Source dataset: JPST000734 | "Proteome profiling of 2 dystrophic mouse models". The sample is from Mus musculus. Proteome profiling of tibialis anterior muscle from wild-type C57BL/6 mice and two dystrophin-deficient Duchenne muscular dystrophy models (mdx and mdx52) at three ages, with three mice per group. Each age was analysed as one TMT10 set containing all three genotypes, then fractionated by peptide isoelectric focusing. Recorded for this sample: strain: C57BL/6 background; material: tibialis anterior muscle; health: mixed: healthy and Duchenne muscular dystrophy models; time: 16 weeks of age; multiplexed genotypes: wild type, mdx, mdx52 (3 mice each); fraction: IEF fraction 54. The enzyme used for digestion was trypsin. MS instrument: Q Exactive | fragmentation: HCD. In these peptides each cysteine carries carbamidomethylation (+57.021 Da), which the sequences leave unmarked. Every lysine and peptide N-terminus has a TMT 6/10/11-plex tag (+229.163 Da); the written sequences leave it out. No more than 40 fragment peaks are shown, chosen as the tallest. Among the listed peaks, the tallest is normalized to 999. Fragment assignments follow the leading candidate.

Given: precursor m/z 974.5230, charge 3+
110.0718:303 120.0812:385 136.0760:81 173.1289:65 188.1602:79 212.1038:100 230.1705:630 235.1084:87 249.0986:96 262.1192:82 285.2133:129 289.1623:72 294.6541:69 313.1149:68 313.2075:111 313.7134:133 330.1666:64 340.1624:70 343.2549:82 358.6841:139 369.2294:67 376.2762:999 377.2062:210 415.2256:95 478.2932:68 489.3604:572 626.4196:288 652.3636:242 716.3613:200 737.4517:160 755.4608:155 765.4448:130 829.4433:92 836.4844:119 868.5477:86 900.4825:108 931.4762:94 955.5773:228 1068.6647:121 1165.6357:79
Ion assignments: 110.0718 = imm(H) | 120.0812 = imm(F) | 212.1038 = int(PN) | 230.1705 = tag ion | 262.1192 = int(FN) | 313.7134 = y3^2+ | 330.1666 = int(TLD) | 340.1624 = int(PNQ) | 369.2294 = y4-H2O^2+ | 376.2762 = y1 | 377.2062 = b1 | 478.2932 = y6^2+ | 489.3604 = y2 | 626.4196 = y3 | 652.3636 = b4-CH4SO | 716.3613 = b4 | 737.4517 = y4-H2O | 755.4608 = y4 | 765.4448 = b5-CH4SO | 829.4433 = b5 | 836.4844 = b6-CH4SO | 868.5477 = y5 | 900.4825 = b6 | 955.5773 = y6 | 1068.6647 = y7 | 1165.6357 = b9-CH4SO
Best candidate: M[Oxidation]PNQIATLDFNDTFLSIEHLK, 0.99
PTMs: oxidation on M1; Formula: C126[13C]8H211N29[15N]2O39S; Monoisotopic mass: 2920.5410 Da; Precursor mass error: +2.1 ppm; Matched intensity: 82%; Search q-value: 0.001; Protein's organism: Mus musculus; Observed mass: 2920.547 Da